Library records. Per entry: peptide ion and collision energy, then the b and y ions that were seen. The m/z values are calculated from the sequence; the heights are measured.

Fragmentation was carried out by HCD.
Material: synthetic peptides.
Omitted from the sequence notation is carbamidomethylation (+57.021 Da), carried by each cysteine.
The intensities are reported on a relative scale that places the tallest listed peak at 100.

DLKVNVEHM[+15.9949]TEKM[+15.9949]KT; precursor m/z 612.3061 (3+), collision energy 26
120.066/23 y1
229.118/14 b2
248.160/14 y2
357.213/8 b3
450.712/9 y7++
456.282/22 b4
468.251/23 b8++
519.241/21 y8++
523.291/6 y4
541.769/16 b9++
570.325/7 b5
583.763/7 y9++
592.292/9 b10++
652.333/7 y5
656.814/6 b11++
690.318/49 y11++
720.861/12 b12++
739.853/100 y12++
753.381/13 y6
794.379/14 b13++
798.436/7 b7
803.900/55 y13++
860.442/6 y14++
900.417/6 y7

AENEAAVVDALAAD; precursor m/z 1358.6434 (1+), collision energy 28
201.087/3 b2
315.130/26 b3
444.173/18 b4
515.210/32 b5
586.247/86 b6
674.336/7 y7
685.315/100 b7
773.404/3 y8
784.384/59 b8
899.411/37 b9
970.448/82 b10
1083.532/43 b11
1154.569/24 b12
1225.606/8 b13

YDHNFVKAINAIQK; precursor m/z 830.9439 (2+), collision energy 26
147.113/5 y1
275.171/36 y2
416.156/19 b3
530.199/18 b4
573.336/7 y5
677.268/24 b5
686.420/8 y6
691.899/100 y12++
757.457/22 y7
757.891/30 b13++
776.336/24 b6
885.552/25 y8
984.620/19 y9
1088.552/8 b9
1131.688/17 y10
1245.731/7 y11
1273.632/9 b11
1386.716/22 b12

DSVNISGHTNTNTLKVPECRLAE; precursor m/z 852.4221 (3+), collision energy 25
148.060/3 y1
203.066/5 b2
302.135/6 b3
416.178/22 b4
437.708/7 y7++
529.262/12 b5
551.290/8 y9++
616.294/3 b6
648.313/6 y5
658.356/3 y11++
671.305/11 b13++
673.315/4 b7
727.847/7 b14++
810.374/4 b8
822.922/4 y14++
841.429/64 b16++
873.446/14 y15++
874.409/100 y7
941.976/11 y16++
954.477/6 b18++
970.486/22 y17++
973.477/24 y8
1014.002/67 y18++
1070.544/13 y19++
1101.572/12 y9
1127.566/21 y20++
1341.603/4 b13

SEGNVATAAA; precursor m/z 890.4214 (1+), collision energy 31
161.092/13 y2
217.082/45 b2
232.129/11 y3
274.103/19 b3
388.146/89 b4
487.215/100 b5
558.252/45 b6
659.299/17 b7
730.337/27 b8
801.374/15 b9

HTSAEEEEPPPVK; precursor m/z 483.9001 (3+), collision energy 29
147.113/15 y1
239.114/12 b2
246.181/2 y2
269.173/34 y5++
326.146/2 b3
343.234/22 y3
397.183/20 b4
440.287/42 y4
526.226/34 b5
537.340/100 y5
655.268/38 b6
784.311/34 b7
795.425/7 y7
913.353/11 b8

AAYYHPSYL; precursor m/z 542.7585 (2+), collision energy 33
132.102/68 y1
143.081/59 b2
295.165/38 y2
306.145/13 b3
382.197/8 y3
469.208/3 b4
471.721/3 y7++
479.250/100 y4
507.240/16 y8++
606.267/34 b5
616.309/25 y5
703.320/4 b6
779.372/22 y6
790.352/17 b7
942.436/49 y7
953.415/9 b8
1013.473/20 y8

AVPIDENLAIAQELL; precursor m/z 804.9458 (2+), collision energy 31
132.102/46 y1
171.113/38 b2
245.186/100 y2
268.166/20 b3
374.229/23 y3
381.250/11 b4
502.287/17 y4
573.324/17 y5
625.319/10 b6
686.408/10 y6
739.362/4 b7
757.445/5 y7
852.446/28 b8
923.483/51 b9
1036.567/39 b10
1107.604/14 b11
1235.663/6 b12
1364.706/12 b13

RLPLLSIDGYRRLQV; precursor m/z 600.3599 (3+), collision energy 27
118.086/1 y1
246.145/1 y2
270.192/2 b2
297.210/1 b5++
340.726/1 b6++
446.262/100 y7++
480.329/2 b4
483.293/5 b9++
503.775/1 y8++
593.413/3 b5
680.445/4 b6
765.444/7 y13++
821.986/6 y14++
908.556/26 b8

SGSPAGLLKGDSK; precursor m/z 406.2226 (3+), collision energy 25
145.061/22 b2
147.113/4 y1
232.093/12 b3
234.145/38 y2
267.648/1 y5++
324.190/1 y6++
349.172/1 y3
380.732/1 y7++
406.193/8 y4
409.243/5 y8++
434.748/1 b10++
444.761/13 y9++
457.204/1 b6
493.287/100 y10++
534.288/6 y5
535.777/1 b12++
536.803/33 y11++
565.314/19 y12++
570.288/1 b7
647.372/6 y6
683.372/1 b8
760.456/2 y7
817.478/10 y8
888.515/7 y9
985.568/1 y10

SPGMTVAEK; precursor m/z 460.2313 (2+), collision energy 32
147.113/13 y1
185.092/20 b2
242.114/14 b3
274.158/1 y5++
276.155/9 y2
339.678/1 y6++
347.193/19 y3
373.154/2 b4
416.715/100 y8++
446.261/9 y4
474.202/1 b5
547.309/22 y5
573.270/1 b6
644.307/1 b7
678.349/14 y6
735.371/73 y7
773.350/1 b8
832.423/5 y8

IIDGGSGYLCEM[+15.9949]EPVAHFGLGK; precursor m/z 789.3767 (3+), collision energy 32
147.113/13 y1
204.134/31 y2
227.175/53 b2
317.218/12 y3
342.202/15 b3
374.240/43 y4
463.266/9 y9++
521.308/49 y5
658.367/54 y6
729.404/40 y7
745.842/17 y13++
763.362/3 b8
802.384/15 y14++
828.473/3 y8
883.916/9 y15++
912.426/15 y16++
925.525/100 y9
955.942/3 y17++
984.453/4 y18++
1012.964/20 y19++
1054.568/26 y10
1070.477/35 y20++
1127.019/6 y21++
1201.603/17 y11
1330.646/16 y12
1490.677/28 y13
1603.761/7 y14

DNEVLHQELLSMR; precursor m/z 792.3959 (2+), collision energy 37
175.119/51 y1
230.077/79 b2
306.159/6 y2
359.120/100 b3
393.191/13 y3
458.188/19 b4
506.276/15 y4
507.263/32 y8++
619.360/28 y5
708.331/10 b6
748.402/40 y6
876.461/79 y7
1013.520/77 y8
1126.604/58 y9
1225.672/16 y10